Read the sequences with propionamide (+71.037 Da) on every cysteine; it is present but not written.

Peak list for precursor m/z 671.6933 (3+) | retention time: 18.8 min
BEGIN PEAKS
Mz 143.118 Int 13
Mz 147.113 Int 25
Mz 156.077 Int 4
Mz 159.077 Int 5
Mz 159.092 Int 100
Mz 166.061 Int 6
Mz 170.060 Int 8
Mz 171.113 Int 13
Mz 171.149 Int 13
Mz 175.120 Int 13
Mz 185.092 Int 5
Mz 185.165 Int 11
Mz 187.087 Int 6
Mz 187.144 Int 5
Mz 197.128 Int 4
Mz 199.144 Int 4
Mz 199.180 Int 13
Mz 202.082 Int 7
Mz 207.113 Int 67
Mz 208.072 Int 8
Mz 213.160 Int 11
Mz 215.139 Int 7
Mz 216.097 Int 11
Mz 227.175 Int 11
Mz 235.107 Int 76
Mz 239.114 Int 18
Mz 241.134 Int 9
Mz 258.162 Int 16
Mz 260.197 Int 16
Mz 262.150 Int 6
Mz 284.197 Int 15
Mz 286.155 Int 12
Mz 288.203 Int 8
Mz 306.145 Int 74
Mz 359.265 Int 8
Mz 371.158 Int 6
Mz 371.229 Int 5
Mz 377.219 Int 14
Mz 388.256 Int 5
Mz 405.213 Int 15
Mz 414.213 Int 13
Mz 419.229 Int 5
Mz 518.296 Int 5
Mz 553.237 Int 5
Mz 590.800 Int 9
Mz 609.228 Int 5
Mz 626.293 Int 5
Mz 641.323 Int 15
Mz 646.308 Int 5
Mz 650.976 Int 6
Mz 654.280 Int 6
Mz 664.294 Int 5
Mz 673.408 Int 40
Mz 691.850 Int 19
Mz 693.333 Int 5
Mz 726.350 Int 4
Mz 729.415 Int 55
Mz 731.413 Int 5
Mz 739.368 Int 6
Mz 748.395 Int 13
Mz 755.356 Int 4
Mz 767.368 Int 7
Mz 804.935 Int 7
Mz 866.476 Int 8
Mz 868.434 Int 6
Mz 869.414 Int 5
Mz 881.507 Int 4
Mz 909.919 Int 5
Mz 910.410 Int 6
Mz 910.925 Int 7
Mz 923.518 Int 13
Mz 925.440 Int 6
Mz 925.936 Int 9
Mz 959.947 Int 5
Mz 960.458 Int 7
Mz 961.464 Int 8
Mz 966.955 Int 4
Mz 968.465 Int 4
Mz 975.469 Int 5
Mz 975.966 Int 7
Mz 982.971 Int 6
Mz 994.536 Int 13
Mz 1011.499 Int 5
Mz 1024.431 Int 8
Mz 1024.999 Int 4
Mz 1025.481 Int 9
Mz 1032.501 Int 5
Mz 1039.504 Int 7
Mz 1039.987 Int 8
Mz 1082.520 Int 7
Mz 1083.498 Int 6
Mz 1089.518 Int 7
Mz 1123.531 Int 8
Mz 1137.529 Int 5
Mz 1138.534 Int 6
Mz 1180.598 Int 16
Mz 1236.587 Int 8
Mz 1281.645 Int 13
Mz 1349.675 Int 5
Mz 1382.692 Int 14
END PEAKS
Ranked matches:
* AYAVILTTGEAGHPSADVLK (99%)
Mods: none | Molecular formula: C90H145N23O29 | Theoretical neutral mass: 2012.0579 Da | Matched intensity: 43% | Source protein: Receptor-type tyrosine-protein phosphatase eta (PTPRJ, Q12913) | Residues: 849-868 | Organism: Homo sapiens | Precursor neutral mass: 2012.058 Da | Order not shown by the fragments: A1-Y2, G9-E10, A11-G12, P14-D17
What each peak is: y1 at 147.113, y2 at 260.197, y3 at 359.265, y7 at 729.415, y8 at 866.476, y10 at 994.536, y12 at 1180.598, y12++ at 590.800, y13 at 1281.645, y13++ at 641.323, y14 at 1382.692, y14++ at 691.850, y15++ at 748.395, y16++ at 804.935, b2 at 235.107, b3 at 306.145, b4 at 405.213, b5 at 518.296, b18-H2O++ at 868.434, a2 at 207.113, a4 at 377.219, internal AVI at 284.197, internal PSAD at 371.158

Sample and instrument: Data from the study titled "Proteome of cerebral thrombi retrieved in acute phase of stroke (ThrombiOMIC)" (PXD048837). Organism(s): Homo sapiens. Sample details: material: cerebral thrombus; clinical group: acute ischemic stroke with large vessel occlusion; treatment: mechanical thrombectomy; extract: gel portion 130-40 kDa, in-gel tryptic digest. Digestion protease: trypsin. Instrument: Q Exactive (fragmentation by HCD).